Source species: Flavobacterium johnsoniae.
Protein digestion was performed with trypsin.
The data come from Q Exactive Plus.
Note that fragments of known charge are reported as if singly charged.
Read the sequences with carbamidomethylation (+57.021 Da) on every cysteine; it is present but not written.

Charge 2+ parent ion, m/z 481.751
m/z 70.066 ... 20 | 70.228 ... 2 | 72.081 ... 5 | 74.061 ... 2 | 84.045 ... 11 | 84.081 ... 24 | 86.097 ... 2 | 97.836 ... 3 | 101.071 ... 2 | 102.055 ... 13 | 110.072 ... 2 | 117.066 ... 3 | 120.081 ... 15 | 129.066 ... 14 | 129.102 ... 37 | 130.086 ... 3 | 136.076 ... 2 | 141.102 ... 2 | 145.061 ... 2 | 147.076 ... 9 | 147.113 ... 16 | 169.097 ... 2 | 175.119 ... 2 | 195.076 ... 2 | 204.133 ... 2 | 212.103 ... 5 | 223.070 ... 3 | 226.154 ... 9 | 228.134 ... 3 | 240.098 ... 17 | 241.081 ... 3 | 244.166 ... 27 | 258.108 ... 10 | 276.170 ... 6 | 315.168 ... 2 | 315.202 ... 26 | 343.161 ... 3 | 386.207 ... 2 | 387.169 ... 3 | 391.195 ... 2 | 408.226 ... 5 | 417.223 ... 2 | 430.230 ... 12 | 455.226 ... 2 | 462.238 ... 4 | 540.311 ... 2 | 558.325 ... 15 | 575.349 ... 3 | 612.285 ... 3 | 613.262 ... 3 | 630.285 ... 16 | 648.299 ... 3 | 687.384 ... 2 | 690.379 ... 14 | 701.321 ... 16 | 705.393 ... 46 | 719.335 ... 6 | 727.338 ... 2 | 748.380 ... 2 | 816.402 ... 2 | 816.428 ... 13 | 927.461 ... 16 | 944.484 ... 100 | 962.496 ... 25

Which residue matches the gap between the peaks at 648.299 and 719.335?
Gap of 71.036 observed, consistent with residue mass 71.037 for alanine (A).

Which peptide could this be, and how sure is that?
EQFKDAPK (confident, 99%)

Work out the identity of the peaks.
imm. P (70.066), imm. E-H2O (84.045), imm. K-NH3 (84.081), imm. Q (101.071), a1 (102.055), imm. F (120.081), y1-H2O (129.102), y1-NH3 (130.086), int AP-CO (141.102), y1 (147.113), int AP (169.097), y2-H2O (226.154), b2-H2O (240.098), b2-NH3 (241.081), y2 (244.166), b2 (258.108), int FK (276.170), int KDA (315.168), y3 (315.202), b3-H2O (387.169), int FKD (391.195), y7-H2O^2 (408.226), y4 (430.230), int FKDA (462.238), y5-H2O (540.311), y5 (558.325), b5-H2O (630.285), b5 (648.299), y6-H2O (687.384), b6-H2O (701.321), y6 (705.393), b6 (719.335), y7-NH3 (816.428), precursor (962.496)

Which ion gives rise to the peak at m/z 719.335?
You are looking at b6 at m/z 719.335, which corresponds to the first 6 residues (EQFKDA), charge 1+.

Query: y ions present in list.
y1, y2, y3, y4, y5 and y6.

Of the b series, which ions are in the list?
b2, b5 and b6.